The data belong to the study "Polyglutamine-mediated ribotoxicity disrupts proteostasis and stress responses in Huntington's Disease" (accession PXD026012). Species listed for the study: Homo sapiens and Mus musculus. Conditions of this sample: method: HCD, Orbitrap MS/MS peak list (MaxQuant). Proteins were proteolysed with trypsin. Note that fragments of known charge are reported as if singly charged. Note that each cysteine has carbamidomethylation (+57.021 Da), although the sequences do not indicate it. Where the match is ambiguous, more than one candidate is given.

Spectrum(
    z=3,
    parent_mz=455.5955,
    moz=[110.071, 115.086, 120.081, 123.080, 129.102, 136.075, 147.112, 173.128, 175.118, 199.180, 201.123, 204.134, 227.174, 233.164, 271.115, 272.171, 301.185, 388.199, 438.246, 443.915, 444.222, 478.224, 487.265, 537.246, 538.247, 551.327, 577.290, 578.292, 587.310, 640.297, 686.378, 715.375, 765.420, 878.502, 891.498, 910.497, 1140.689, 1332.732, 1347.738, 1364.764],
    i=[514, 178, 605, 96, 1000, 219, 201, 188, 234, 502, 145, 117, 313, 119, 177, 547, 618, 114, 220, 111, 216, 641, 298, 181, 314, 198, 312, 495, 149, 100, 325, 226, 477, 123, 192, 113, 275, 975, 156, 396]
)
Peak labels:
147.112: y1 +K
204.134: y2 +G
301.185: y3 +P
438.246: y4 +H
551.327: y5 +L
765.420: y7 +DV
878.502: y8 +I
388.199: b3 +KQM
487.265: b4 +V
715.375: b6 +ID
129.102: y1-H2O
120.081: b2-H2O^2
910.497: b8-NH3
1364.764: prec
110.071: Imm-H
Likeliest peptide: KQMVIDVLHPGK, 99%
Error: +0.1 ppm | Matched intensity: 42% | Cleavages seen: 9 of 11 | Neutral mass: 1363.765 Da | Order taken from the database: K1-M3